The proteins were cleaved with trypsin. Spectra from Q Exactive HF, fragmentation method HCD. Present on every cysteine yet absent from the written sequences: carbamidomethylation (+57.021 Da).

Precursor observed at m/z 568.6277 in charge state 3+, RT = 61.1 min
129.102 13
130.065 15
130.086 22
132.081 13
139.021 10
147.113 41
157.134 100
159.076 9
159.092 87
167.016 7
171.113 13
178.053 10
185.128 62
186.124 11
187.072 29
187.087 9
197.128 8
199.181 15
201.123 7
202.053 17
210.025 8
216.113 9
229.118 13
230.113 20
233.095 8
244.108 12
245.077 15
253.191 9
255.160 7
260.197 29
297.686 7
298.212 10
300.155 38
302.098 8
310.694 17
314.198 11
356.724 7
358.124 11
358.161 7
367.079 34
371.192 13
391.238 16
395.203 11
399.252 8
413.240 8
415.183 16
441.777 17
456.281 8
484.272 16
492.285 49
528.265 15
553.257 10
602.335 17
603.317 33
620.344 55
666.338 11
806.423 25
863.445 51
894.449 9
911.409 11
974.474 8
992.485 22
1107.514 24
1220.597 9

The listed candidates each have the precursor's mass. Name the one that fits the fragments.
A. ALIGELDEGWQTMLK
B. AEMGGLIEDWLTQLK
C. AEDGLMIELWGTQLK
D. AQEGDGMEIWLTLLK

The answer is A. Matching the b and y ions to the spectrum gives 13 for A, 2 for B, 2 for C and 3 for D.

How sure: 99%
Peak annotations:
  129.10 y1-H2O
  130.09 y1-NH3
  147.11 y1
  157.13 a2
  159.08 internal GE-CO
  159.09 W immonium
  171.11 internal IG
  185.13 b2
  187.07 internal GE
  201.12 internal LD-CO
  216.11 internal GW-CO
  229.12 internal LD
  230.11 internal QT
  233.10 internal TM
  244.11 internal GW
  245.08 internal DE
  260.20 y2
  298.21 b3
  300.16 internal IGE
  302.10 internal DEG
  358.16 internal ELD
  391.24 y3
  395.20 y6-NH3++
  413.24 internal LIGE
  415.18 internal GELD
  456.28 a5
  484.27 b5
  492.29 y4
  602.34 y5-H2O
  603.32 y5-NH3
  620.34 y5
  806.42 y6
  863.45 y7
  974.47 y8-H2O
  992.49 y8
  1107.51 y9
  1220.60 y10